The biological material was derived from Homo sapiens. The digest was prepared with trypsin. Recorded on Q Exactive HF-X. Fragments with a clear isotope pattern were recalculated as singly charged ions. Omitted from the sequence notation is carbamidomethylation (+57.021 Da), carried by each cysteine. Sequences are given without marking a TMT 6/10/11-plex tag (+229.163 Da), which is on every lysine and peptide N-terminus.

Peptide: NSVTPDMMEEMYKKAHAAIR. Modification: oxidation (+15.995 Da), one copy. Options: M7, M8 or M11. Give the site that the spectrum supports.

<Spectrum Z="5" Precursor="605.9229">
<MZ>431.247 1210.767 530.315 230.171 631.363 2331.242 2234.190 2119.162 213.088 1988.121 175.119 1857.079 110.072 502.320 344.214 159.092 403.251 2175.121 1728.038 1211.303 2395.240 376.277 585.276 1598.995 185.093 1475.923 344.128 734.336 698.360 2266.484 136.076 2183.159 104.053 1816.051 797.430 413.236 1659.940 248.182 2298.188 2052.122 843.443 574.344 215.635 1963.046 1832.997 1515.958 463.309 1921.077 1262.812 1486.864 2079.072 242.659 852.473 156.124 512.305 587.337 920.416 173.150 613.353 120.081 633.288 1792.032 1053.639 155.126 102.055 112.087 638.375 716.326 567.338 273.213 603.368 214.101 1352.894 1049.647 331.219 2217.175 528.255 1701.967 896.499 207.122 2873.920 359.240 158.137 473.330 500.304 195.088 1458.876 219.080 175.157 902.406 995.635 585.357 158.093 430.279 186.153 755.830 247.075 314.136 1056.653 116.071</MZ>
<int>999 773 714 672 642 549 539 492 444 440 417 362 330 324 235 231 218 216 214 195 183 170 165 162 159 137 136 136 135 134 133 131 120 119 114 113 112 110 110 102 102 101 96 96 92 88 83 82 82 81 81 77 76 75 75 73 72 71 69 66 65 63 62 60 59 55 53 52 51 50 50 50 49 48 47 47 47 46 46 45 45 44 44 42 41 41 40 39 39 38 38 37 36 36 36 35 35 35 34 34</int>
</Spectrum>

site: M11 | peptide: NSVTPDMMEEM(ox)YKKAHAAIR. Ion evidence (y11 at 1792.032 and y12 at 1921.077) fits M11, not M8. The signal assigned to y11 at 1792.032, y12 at 1921.077 and y13 at 2052.122 is compatible with M11 and not with M7.

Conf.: 98%
Annotated peaks:
ion	m/z
b2	431.247
b3	530.315
whole tag	230.171
b4	631.363
y16-CH4SO	2331.242
y15-CH4SO	2234.190
y14-CH4SO	2119.162
y13-CH4SO	1988.121
y1	175.119
y12-CH4SO	1857.079
H immonium	110.072
a3	502.320
b1	344.214
a2	403.251
y11-CH4SO	1728.038
y16	2395.240
y10-CH4SO	1598.995
internal PDM	344.128
Y immonium	136.076
y14	2183.159
M immonium	104.053
b2-H2O	413.236
y15	2298.188
y13	2052.122
b6	843.443
y9	1515.958
y12	1921.077
b3-H2O	512.305
b4-H2O	613.353
y11	1792.032
E immonium	102.055
R-NH3 immonium	112.087
y6	638.375
y5	567.338
a4	603.368
y8	1352.894
y3	359.240
y7	995.635
y1-NH3	158.093
y4	430.279
internal TPD	314.136